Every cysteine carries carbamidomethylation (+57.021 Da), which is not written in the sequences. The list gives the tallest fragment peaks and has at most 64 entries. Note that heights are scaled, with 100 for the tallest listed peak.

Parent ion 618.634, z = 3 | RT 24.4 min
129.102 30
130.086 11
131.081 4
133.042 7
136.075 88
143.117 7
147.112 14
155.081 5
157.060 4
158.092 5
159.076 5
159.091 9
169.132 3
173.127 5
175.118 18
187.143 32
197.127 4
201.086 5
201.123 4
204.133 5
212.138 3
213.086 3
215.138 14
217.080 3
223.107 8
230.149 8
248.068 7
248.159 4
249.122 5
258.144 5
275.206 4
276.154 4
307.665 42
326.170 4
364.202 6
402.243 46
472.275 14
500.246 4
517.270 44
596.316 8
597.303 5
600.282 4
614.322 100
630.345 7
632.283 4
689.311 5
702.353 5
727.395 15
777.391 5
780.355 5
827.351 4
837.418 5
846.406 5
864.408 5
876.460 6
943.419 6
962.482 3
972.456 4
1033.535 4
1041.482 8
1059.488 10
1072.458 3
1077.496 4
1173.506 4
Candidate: TLTKGETDGSSYPN[Deamidated]GGLR
Match probability: 99%
Not ruled out: none
PTMs: deamidation on N14; Calculated mass: 1852.8803 Da; Explained intensity: 62%; Backbone bonds with an ion: 8 of 17; Species: Phaeodactylum tricornutum; Observed mass: 1852.880 Da; Order taken from the database: T1-L2, T3-E6, T7-S10, G15-L17
Ions assigned: 175.118 [y1] | 402.243 [y4] | 517.270 [y5] | 614.322 [y6] | 307.665 [y6++] | 777.391 [y7] | 864.408 [y8] | 215.138 [b2] | 630.345 [b6] | 1077.496 [b11] | 158.092 [y1-NH3] | 500.246 [y5-NH3] | 197.127 [b2-H2O] | 972.456 [b10-H2O] | 1059.488 [b11-H2O] | 187.143 [a2] | 212.138 [internal-TK-H2O] | 213.086 [internal-PN[Deamidated]] | 217.080 [internal-TD] | 230.149 [internal-TK] | 136.075 [imm Y]

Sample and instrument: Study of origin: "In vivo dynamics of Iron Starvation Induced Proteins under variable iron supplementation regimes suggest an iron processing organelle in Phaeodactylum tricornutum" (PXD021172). The sample was obtained from Phaeodactylum tricornutum. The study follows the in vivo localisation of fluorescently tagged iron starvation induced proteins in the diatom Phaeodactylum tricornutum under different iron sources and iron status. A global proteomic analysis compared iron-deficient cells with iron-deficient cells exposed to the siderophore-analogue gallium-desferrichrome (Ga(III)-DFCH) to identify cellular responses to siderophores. Proteolytic enzyme: trypsin. Measurements were performed with Q Exactive Plus as the instrument.